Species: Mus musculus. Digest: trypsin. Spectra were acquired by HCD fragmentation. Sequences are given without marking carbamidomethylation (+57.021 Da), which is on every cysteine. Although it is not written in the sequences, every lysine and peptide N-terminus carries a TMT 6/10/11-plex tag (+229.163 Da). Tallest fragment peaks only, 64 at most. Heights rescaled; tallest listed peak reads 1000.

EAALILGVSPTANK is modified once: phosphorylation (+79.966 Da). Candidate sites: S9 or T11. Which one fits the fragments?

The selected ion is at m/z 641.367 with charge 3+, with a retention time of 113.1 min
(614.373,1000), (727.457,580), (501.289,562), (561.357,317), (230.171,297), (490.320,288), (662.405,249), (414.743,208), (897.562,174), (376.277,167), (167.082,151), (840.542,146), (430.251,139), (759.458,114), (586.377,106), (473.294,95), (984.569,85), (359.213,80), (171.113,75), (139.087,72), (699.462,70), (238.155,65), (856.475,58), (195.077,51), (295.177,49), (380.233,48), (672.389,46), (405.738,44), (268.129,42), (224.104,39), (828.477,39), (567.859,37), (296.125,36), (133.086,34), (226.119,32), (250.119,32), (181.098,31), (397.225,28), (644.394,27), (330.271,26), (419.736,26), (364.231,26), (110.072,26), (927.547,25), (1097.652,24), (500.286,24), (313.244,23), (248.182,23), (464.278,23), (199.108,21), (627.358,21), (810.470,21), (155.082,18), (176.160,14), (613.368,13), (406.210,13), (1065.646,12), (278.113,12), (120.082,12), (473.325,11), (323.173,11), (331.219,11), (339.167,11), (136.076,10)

S9 is the modified position, so the peptide reads EAALILGVS[Phospho]PTANK. The evidence from y5^2+ at 380.233 and y5 at 759.458 fits S9 and not T11.

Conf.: 99%
Ion assignments:
- b4, 614.373
- b5, 727.457
- b3, 501.289
- y3, 561.357
- whole tag, 230.171
- y2, 490.320
- y4, 662.405
- y6-H3PO4^2+, 414.743
- b7, 897.562
- y1, 376.277
- b6, 840.542
- b2, 430.251
- y5, 759.458
- a4, 586.377
- a3, 473.294
- y8-H3PO4, 984.569
- b1, 359.213
- internal LG, 171.113
- a5, 699.462
- y5^2+, 380.233
- y6-H3PO4, 828.477
- internal PT-H2O, 181.098
- y4-H2O, 644.394
- y7-H3PO4, 927.547
- y9-H3PO4, 1097.652
- y7-H3PO4^2+, 464.278
- internal PT, 199.108
- b9-H3PO4, 1065.646
- a1, 331.219